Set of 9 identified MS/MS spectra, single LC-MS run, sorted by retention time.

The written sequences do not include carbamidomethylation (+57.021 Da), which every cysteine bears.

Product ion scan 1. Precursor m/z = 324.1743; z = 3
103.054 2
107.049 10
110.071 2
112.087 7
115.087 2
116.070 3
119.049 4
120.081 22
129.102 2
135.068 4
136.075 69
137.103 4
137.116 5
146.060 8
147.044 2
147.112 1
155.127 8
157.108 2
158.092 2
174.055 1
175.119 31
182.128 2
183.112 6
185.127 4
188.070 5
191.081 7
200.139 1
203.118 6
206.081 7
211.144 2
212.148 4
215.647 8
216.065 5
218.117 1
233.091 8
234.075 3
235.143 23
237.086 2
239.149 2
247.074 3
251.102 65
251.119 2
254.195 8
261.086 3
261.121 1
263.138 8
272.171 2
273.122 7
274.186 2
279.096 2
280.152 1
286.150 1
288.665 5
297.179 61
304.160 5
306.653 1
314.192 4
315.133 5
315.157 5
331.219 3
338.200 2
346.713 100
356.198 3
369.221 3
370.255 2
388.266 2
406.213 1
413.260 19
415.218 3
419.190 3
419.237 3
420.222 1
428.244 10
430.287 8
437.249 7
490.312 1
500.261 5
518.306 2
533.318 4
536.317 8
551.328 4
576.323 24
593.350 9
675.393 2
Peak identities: 175.119 (y1 +R) | 331.219 (y2 +R) | 430.287 (y3 +V) | 215.647 (y3(2+)) | 593.350 (y4 +Y) | 297.179 (y4(2+)) | 346.713 (y5(2+) +V) | 428.244 (y6(2+) +Y) | 279.096 (b2 +DY) | 157.108 (y1-18) | 158.092 (y1-17) | 314.192 (y2-17) | 413.260 (y3-17) | 576.323 (y4-17) | 288.665 (y4-17(2+)) | 675.393 (y5-17) | 338.200 (y5-17(2+)) | 261.086 (b2-18) | 251.102 (a2) | 235.143 (YV-28 internal) | 263.138 (YV internal) | 419.237 (YVR internal) | 518.306 (VYVR internal) | 112.087 (imm(R-17)) | 136.075 (imm(Y))
Match: DYVYVRR (99%)
Precursor error: -2.2 ppm
Intensity explained: 67%
Bond coverage: 6 of 6

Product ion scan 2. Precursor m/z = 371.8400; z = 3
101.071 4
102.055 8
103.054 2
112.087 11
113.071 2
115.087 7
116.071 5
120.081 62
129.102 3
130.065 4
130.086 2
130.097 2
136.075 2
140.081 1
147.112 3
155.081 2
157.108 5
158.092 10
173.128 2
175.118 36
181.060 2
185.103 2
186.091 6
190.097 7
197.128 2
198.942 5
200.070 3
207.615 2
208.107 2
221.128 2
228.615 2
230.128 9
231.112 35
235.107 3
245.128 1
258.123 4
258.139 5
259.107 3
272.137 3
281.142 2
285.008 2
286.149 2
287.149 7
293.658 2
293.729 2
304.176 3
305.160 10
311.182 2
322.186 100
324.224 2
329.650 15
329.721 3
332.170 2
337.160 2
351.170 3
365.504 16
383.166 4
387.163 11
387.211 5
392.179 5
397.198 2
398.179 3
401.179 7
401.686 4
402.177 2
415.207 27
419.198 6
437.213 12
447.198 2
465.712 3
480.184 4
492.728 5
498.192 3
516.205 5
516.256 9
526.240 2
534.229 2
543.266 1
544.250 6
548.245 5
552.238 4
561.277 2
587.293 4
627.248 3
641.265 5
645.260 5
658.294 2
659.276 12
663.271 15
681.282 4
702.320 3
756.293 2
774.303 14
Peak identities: 175.118 (y1 +R) | 322.186 (y2 +F) | 437.213 (y3 +D) | 552.238 (y4 +D) | 681.282 (y5 +E) | 419.198 (y6(2+) +R) | 492.728 (y7(2+) +F) | 561.277 (b4) | 281.142 (b4(2+)) | 157.108 (y1-18) | 158.092 (y1-17) | 304.176 (y2-18) | 305.160 (y2-17) | 534.229 (y4-18) | 663.271 (y5-18) | 258.123 (b2-18) | 259.107 (b2-17) | 415.207 (b3-17) | 207.615 (b3-18(2+)) | 208.107 (b3-17(2+)) | 543.266 (b4-18) | 544.250 (b4-17) | 272.137 (b4-18(2+)) | 658.294 (b5-18) | 659.276 (b5-17) | 329.650 (b5-18(2+)) | 774.303 (b6-17) | 387.163 (b6-18(2+)) | 101.071 (a1) | 365.504 (precursor-18(3+)) | 286.149 (RE internal) | 383.166 (RED-18 internal) | 401.179 (RED internal) | 516.205 (REDD internal) | 548.245 (FRED internal) | 102.055 (imm(E)) | 112.087 (imm(R-17)) | 120.081 (imm(F))
Match: QFREDDFR via the M+1 peak (90%)
Intensity explained: 68%
Bond coverage: 7 of 7

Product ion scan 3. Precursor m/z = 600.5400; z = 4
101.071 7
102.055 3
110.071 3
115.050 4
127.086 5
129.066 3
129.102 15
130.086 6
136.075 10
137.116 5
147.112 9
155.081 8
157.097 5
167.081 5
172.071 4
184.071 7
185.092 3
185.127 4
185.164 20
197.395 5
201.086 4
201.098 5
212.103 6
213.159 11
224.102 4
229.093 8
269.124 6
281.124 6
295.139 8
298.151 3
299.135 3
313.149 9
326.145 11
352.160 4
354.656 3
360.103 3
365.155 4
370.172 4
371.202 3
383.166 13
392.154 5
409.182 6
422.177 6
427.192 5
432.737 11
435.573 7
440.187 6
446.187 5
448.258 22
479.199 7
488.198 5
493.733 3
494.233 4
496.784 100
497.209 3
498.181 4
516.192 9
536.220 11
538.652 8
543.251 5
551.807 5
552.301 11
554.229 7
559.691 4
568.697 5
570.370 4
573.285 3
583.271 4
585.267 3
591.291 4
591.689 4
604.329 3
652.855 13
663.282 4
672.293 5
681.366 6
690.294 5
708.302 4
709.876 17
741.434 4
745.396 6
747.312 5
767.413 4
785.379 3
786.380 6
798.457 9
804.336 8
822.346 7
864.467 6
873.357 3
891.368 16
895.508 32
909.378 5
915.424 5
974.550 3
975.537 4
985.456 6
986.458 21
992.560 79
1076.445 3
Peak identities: 147.112 (y1 +K) | 570.370 (y5) | 741.434 (y8 +GGG) | 798.457 (y9 +G) | 895.508 (y10 +P) | 448.258 (y10(2+)) | 992.560 (y11 +P) | 496.784 (y11(2+)) | 604.329 (y13(2+) +SQ) | 652.855 (y14(2+) +P) | 435.573 (y14(3+)) | 681.366 (y15(2+) +G) | 709.876 (y16(2+) +G) | 745.396 (y17(2+) +A) | 115.050 (b2 +GG) | 172.071 (b3 +G) | 229.093 (b4 +G) | 326.145 (b5 +P) | 383.166 (b6 +G) | 440.187 (b7 +G) | 497.209 (b8 +G) | 554.229 (b9 +G) | 708.302 (b11 +PG) | 822.346 (b13 +GG) | 909.378 (b14 +S) | 129.102 (y1-18) | 130.086 (y1-17) | 975.537 (y11-17) | 552.301 (y12-17(2+)) | 365.155 (b6-18) | 422.177 (b7-18) | 479.199 (b8-18) | 536.220 (b9-18) | 690.294 (b11-18) | 747.312 (b12-18) | 804.336 (b13-18) | 891.368 (b14-18) | 1076.445 (b17-18) | 201.098 (a4) | 298.151 (a5) | 127.086 (GP-28 internal) | 129.066 (AG internal) | 155.081 (GP internal) | 157.097 (PS-28 internal) | 167.081 (PS-18 internal) | 185.092 (PS internal) | 212.103 (GGP internal) | 269.124 (GGGP internal) | 295.139 (PSQ-18 internal) | 299.135 (GGPS internal) | 313.149 (PSQ internal) | 370.172 (GPSQ internal) | 427.192 (PGGGSA internal) | 101.071 (imm(Q))
Match: GGGGPGGGGPGGGSAGGPSQPPGGGGPGIRK via the M+1 peak (90%)
Intensity explained: 69%
Bond coverage: 21 of 30

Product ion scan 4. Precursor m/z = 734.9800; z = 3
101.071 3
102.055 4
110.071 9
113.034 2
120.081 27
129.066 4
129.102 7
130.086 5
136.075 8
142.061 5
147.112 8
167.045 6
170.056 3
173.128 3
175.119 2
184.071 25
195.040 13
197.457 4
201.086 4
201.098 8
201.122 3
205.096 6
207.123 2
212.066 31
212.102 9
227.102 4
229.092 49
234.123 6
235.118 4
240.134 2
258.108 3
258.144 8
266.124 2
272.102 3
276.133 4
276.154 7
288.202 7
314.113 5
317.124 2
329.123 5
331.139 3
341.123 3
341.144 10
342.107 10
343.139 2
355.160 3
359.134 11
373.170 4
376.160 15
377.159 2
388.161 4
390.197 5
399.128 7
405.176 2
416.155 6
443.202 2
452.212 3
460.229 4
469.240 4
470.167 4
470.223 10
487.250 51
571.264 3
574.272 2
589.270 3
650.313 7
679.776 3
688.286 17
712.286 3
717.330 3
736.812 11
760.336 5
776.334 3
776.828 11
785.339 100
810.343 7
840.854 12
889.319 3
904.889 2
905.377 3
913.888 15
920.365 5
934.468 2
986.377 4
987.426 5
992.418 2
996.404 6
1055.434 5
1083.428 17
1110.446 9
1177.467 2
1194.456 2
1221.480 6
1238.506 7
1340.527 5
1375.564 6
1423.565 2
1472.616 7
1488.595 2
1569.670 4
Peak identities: 147.112 (y1 +K) | 276.154 (y2 +E) | 390.197 (y3 +N) | 487.250 (y4 +P) | 650.313 (y5 +Y) | 810.343 (y6 +C) | 996.404 (y8 +GE) | 1110.446 (y9 +N) | 1238.506 (y10 +Q) | 1375.564 (y11 +H) | 688.286 (y11(2+)) | 1472.616 (y12 +P) | 736.812 (y12(2+)) | 1569.670 (y13 +P) | 785.339 (y13(2+)) | 913.888 (y16(2+) +GAE) | 987.426 (y17(2+) +F) | 229.092 (b2 +NN) | 376.160 (b3 +F) | 129.102 (y1-18) | 130.086 (y1-17) | 258.144 (y2-18) | 373.170 (y3-17) | 469.240 (y4-18) | 470.223 (y4-17) | 1221.480 (y10-17) | 679.776 (y11-17(2+)) | 776.334 (y13-18(2+)) | 840.854 (y14-18(2+)) | 904.889 (y16-18(2+)) | 905.377 (y16-17(2+)) | 212.066 (b2-17) | 359.134 (b3-17) | 416.155 (b4-17) | 201.098 (a2) | 129.066 (GA internal) | 201.086 (AE internal) | 205.096 (FG internal) | 207.123 (PH-28 internal) | 212.102 (PN internal) | 227.102 (EP internal) | 235.118 (PH internal) | 258.108 (GAE internal) | 266.124 (HQ internal) | 276.133 (FGA internal) | 341.144 (PNE internal) | 355.160 (GAEP internal) | 405.176 (FGAE internal) | 460.229 (PPHQ internal) | 574.272 (PPHQN internal) | 101.071 (imm(Q)) | 102.055 (imm(E)) | 110.071 (imm(H)) | 120.081 (imm(F)) | 136.075 (imm(Y))
Match: NNFGAEPPHQNGECYPNEK via the M+1 peak (90%)
Intensity explained: 72%
Bond coverage: 14 of 18

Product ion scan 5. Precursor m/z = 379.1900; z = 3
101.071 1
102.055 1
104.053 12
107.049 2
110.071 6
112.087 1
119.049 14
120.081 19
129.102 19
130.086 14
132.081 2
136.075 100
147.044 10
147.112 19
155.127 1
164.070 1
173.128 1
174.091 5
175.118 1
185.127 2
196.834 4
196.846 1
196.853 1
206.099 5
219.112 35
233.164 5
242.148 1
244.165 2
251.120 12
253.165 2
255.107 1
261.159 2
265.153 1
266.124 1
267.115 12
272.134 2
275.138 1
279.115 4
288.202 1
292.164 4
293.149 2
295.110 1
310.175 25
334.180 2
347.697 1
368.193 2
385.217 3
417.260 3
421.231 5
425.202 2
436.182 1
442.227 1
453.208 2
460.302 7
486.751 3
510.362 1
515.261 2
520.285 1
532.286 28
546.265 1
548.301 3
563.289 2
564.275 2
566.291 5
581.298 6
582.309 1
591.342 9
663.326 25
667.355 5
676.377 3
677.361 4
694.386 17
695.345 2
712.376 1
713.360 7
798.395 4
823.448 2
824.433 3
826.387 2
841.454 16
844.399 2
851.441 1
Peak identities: 147.112 (y1 +K) | 310.175 (y2 +Y) | 425.202 (y3 +D) | 581.298 (y4 +R) | 694.386 (y5 +I) | 347.697 (y5(2+)) | 841.454 (y6 +F) | 421.231 (y6(2+)) | 486.751 (y7(2+) +M) | 295.110 (b2 +YM) | 826.387 (b6) | 129.102 (y1-18) | 130.086 (y1-17) | 292.164 (y2-18) | 293.149 (y2-17) | 563.289 (y4-18) | 564.275 (y4-17) | 676.377 (y5-18) | 677.361 (y5-17) | 823.448 (y6-18) | 824.433 (y6-17) | 267.115 (a2) | 798.395 (a6) | 233.164 (FI-28 internal) | 251.120 (MF-28 internal) | 261.159 (FI internal) | 272.134 (RD internal) | 279.115 (MF internal) | 385.217 (IRD internal) | 417.260 (FIR internal) | 532.286 (FIRD internal) | 548.301 (MFIR internal) | 104.053 (imm(M)) | 112.087 (imm(R-17)) | 120.081 (imm(F)) | 136.075 (imm(Y))
Match: YMFIRDYK (99%)
Precursor error: -4.4 ppm
Intensity explained: 66%
Bond coverage: 7 of 7

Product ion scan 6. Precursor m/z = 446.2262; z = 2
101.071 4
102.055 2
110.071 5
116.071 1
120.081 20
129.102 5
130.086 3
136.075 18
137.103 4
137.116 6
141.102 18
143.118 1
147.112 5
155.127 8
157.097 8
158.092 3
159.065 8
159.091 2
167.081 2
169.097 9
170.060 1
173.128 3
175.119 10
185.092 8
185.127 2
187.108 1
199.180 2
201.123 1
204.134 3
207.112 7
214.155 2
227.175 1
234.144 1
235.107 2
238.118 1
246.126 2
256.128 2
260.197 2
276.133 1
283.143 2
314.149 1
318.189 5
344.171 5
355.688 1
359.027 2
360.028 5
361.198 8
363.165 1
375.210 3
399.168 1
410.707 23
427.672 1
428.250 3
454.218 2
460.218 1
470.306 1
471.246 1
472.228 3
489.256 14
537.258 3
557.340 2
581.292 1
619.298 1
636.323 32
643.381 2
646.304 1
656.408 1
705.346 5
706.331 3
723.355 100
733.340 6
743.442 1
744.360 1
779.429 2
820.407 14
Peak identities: 175.119 (y1 +R) | 361.198 (y2 +W) | 489.256 (y3 +Q) | 636.323 (y4 +F) | 723.355 (y5 +S) | 820.407 (y6 +P) | 410.707 (y6(2+)) | 169.097 (b2 +AP) | 256.128 (b3 +S) | 158.092 (y1-17) | 344.171 (y2-17) | 471.246 (y3-18) | 472.228 (y3-17) | 619.298 (y4-17) | 705.346 (y5-18) | 706.331 (y5-17) | 238.118 (b3-18) | 141.102 (a2) | 157.097 (PS-28 internal) | 167.081 (PS-18 internal) | 185.092 (PS internal) | 207.112 (SF-28 internal) | 235.107 (SF internal) | 276.133 (FQ internal) | 363.165 (SFQ internal) | 460.218 (PSFQ internal) | 101.071 (imm(Q)) | 120.081 (imm(F)) | 159.091 (imm(W))
Match: APSFQWR (99%)
Precursor error: -2.3 ppm
Intensity explained: 69%
Bond coverage: 6 of 6

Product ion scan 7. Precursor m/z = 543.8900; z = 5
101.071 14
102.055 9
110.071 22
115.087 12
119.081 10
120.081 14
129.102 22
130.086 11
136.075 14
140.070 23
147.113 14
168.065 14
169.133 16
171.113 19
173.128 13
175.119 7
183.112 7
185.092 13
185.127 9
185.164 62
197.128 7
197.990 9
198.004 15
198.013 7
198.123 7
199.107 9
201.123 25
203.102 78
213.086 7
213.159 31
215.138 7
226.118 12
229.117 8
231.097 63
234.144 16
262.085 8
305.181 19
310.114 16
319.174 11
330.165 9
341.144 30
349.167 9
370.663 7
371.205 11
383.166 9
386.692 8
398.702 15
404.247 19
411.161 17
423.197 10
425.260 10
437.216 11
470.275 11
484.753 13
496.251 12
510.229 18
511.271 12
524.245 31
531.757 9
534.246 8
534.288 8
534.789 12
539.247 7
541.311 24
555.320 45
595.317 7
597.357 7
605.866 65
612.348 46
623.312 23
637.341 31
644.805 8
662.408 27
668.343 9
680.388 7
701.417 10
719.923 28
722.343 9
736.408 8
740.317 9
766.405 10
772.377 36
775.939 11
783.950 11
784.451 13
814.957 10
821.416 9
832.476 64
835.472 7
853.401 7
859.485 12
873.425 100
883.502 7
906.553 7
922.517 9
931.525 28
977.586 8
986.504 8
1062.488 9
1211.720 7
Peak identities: 147.113 (y1 +K) | 234.144 (y2 +S) | 305.181 (y3 +A) | 404.247 (y4 +V) | 701.417 (y7 +PSL) | 605.866 (y11(2+)) | 662.408 (y12(2+) +L) | 719.923 (y13(2+) +D) | 783.950 (y14(2+) +Q) | 832.476 (y15(2+) +P) | 555.320 (y15(3+)) | 931.525 (y17(2+) +PT) | 231.097 (b2 +TE) | 330.165 (b3 +V) | 740.317 (b7) | 370.663 (b7(2+)) | 853.401 (b8 +I) | 129.102 (y1-18) | 130.086 (y1-17) | 597.357 (y11-17(2+)) | 922.517 (y17-18(2+)) | 213.086 (b2-18) | 203.102 (a2) | 310.114 (GDH internal) | 341.144 (PQD internal) | 411.161 (TGDH internal) | 423.197 (GDHI internal) | 539.247 (PTPQD internal) | 101.071 (imm(Q)) | 102.055 (imm(E)) | 110.071 (imm(H)) | 784.451 (y14(2+) M+1)
Match: TEVTGDHIPTPQDLPQRKPSLVASK via the M+1 peak (90%)
Intensity explained: 41%
Bond coverage: 14 of 24

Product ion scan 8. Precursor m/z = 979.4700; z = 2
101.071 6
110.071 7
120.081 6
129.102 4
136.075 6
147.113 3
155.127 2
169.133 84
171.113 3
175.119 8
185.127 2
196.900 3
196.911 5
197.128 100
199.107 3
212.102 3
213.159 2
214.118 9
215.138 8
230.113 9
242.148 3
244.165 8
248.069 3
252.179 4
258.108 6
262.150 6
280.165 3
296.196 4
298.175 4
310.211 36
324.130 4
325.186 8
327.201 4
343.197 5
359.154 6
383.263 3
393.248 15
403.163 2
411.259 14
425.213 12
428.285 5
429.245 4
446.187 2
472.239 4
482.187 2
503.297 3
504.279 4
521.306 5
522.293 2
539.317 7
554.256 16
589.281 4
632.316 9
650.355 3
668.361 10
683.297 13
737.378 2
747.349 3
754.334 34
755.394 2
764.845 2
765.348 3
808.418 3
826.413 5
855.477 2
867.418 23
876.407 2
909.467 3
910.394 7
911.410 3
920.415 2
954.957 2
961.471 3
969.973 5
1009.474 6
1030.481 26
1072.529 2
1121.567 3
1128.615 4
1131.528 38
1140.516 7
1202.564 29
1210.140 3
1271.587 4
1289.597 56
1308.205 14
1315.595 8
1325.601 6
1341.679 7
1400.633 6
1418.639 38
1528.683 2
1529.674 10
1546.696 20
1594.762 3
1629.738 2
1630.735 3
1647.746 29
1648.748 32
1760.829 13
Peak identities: 175.119 (y1 +R) | 262.150 (y2 +S) | 425.213 (y3 +Y) | 554.256 (y4 +E) | 683.297 (y5 +E) | 754.334 (y6 +A) | 867.418 (y7 +I) | 1030.481 (y8 +Y) | 1131.528 (y9 +T) | 1202.564 (y10 +A) | 1289.597 (y11 +S) | 1418.639 (y12 +E) | 1546.696 (y13 +Q) | 1647.746 (y14 +T) | 1760.829 (y15 +L) | 197.128 (b2 +PV) | 310.211 (b3 +L) | 411.259 (b4 +T) | 539.317 (b5 +Q) | 668.361 (b6 +E) | 755.394 (b7 +S) | 1271.587 (y11-18) | 1400.633 (y12-18) | 1528.683 (y13-18) | 1529.674 (y13-17) | 764.845 (y13-18(2+)) | 1629.738 (y14-18) | 393.248 (b4-18) | 521.306 (b5-18) | 522.293 (b5-17) | 650.355 (b6-18) | 737.378 (b7-18) | 808.418 (b8-18) | 909.467 (b9-18) | 1072.529 (b10-18) | 169.133 (a2) | 383.263 (a4) | 969.973 (precursor-18(2+)) | 185.127 (IA internal) | 212.102 (TQ-18 internal) | 213.159 (VL internal) | 215.138 (LT internal) | 230.113 (TQ internal) | 258.108 (QE internal) | 325.186 (LTQ-18 internal) | 343.197 (LTQ internal) | 359.154 (TQE internal) | 446.187 (TQES internal) | 472.239 (LTQE internal) | 101.071 (imm(Q)) | 136.075 (imm(Y)) | 765.348 (y13-18(2+) M+1) | 1630.735 (y14-18 M+1) | 1648.748 (y14 M+1)
Match: PVLTQESATYIAEEYSR via the M+1 peak (90%)
Intensity explained: 79%
Bond coverage: 15 of 16

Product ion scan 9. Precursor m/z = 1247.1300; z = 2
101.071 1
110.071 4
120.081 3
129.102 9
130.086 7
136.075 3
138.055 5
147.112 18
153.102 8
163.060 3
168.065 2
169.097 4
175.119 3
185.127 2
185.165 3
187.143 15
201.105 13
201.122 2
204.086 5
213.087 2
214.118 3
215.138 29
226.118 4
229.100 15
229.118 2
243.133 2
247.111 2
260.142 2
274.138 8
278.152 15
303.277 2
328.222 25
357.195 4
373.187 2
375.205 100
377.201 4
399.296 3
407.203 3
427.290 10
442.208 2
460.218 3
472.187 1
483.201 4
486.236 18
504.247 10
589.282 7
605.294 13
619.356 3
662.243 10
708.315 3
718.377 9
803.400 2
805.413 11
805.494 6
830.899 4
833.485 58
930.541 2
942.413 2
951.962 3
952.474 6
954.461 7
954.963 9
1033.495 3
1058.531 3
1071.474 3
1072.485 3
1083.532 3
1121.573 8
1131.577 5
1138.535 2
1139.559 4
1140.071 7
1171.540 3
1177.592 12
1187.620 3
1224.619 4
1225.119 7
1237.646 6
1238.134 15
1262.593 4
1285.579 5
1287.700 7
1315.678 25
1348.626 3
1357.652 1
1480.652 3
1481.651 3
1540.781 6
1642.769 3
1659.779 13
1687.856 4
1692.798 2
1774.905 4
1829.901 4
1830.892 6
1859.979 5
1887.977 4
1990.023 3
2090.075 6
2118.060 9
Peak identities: 147.112 (y1 +K) | 278.152 (y2 +M) | 375.205 (y3 +P) | 504.247 (y4 +E) | 605.294 (y5 +T) | 718.377 (y6 +L) | 805.413 (y7 +S) | 952.474 (y8 +F) | 1177.592 (y10 +PQ) | 1659.779 (y14) | 951.962 (y16(2+) +SR) | 1033.495 (y17(2+) +Y) | 1139.559 (y19(2+) +LV) | 215.138 (b2 +TI) | 328.222 (b3 +L) | 427.290 (b4 +V) | 833.485 (b7 +YSR) | 930.541 (b8 +P) | 1187.620 (b10 +PC) | 1315.678 (b11 +Q) | 1540.781 (b13 +PQ) | 1687.856 (b14 +F) | 1887.977 (b16 +SL) | 2118.060 (b18 +TE) | 129.102 (y1-18) | 130.086 (y1-17) | 260.142 (y2-18) | 357.195 (y3-18) | 486.236 (y4-18) | 1642.769 (y14-17) | 187.143 (a2) | 399.296 (a4) | 805.494 (a7) | 1859.979 (a16) | 2090.075 (a18) | 201.105 (PM-28 internal) | 201.122 (SL internal) | 226.118 (QP internal) | 229.100 (PM internal) | 373.187 (PQF internal) | 407.203 (YSR internal) | 460.218 (PQFS internal) | 483.201 (PPCQ internal) | 708.315 (PPCQPQ internal) | 101.071 (imm(Q)) | 120.081 (imm(F)) | 136.075 (imm(Y))
Match: TILVYSRPPCQPQFSLTEPMK via the M+1 peak (90%)
Intensity explained: 70%
Bond coverage: 16 of 20

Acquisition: The sample originates from Homo sapiens. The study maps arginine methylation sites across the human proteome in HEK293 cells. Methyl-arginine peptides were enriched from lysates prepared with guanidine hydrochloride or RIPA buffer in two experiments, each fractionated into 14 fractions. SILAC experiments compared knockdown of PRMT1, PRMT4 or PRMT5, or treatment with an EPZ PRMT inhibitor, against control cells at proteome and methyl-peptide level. Experimental condition: strain: HEK293; material: cells; extract: total proteome; method: SILAC labelling; fraction: 08. Enzyme used for proteolysis: trypsin. Dissociation method: HCD.